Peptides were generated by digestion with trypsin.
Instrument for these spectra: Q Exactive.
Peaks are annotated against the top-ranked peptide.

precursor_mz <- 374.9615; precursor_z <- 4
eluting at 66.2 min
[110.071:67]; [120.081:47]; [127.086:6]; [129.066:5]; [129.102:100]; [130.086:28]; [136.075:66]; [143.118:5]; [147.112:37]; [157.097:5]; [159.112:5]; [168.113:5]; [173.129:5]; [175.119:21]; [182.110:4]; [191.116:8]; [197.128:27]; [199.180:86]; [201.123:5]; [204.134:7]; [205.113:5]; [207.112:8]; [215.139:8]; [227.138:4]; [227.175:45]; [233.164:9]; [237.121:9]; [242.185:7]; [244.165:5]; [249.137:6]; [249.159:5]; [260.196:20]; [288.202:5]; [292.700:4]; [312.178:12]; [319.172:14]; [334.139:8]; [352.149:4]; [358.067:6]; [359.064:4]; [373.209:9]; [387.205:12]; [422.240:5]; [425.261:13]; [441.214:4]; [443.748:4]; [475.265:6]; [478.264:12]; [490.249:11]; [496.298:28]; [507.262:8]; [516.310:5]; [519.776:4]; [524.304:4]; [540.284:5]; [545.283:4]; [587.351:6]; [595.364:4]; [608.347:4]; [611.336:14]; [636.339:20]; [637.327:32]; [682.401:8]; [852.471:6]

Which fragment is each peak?
ion	m/z
y1	175.119
y2	312.178
y3	425.261
y4	496.298
y5	595.364
y6	682.401
y9^2+	507.262
y8-CH4SO	852.471
y9-CH4SO^2+	475.265
a2	215.139
H immonium	110.071

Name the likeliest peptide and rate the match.
ELLKPSM(ox)SVALHR
ID confidence: near certain